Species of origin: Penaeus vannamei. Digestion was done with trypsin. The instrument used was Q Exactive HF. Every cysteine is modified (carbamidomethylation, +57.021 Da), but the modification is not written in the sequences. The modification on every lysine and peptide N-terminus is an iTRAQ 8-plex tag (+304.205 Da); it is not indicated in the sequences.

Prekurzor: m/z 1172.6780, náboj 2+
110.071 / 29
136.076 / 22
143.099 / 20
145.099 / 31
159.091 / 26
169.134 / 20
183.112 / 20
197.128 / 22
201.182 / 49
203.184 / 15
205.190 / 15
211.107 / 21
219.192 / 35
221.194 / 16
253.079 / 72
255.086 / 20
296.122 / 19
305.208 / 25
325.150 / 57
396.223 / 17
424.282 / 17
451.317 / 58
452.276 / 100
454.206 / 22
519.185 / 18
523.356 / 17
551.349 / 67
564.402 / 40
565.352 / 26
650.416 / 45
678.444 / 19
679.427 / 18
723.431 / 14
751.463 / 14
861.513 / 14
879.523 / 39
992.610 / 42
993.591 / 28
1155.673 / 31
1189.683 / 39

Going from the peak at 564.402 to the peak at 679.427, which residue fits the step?
Measured gap 115.025 versus residue mass 115.027: a match to aspartate (D).

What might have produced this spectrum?
FVVTQLYPVWQDLK
Assignment confidence: near certain, 99%
Could also be: -

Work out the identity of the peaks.
451.32  y1
564.40  y2
679.43  y3
1189.68  y7
452.28  b1
551.35  b2
650.42  b3
751.46  b4
879.52  b5
992.61  b6
1155.67  b7
861.51  b5-H2O
424.28  a1
523.36  a2
169.13  int. PV-CO
197.13  int. PV
136.08  imm Y
159.09  imm W

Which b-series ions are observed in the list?
b1, b2, b3, b4, b5, b6 and b7.

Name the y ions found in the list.
y1, y2, y3 and y7.

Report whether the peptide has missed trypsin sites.
No missed sites.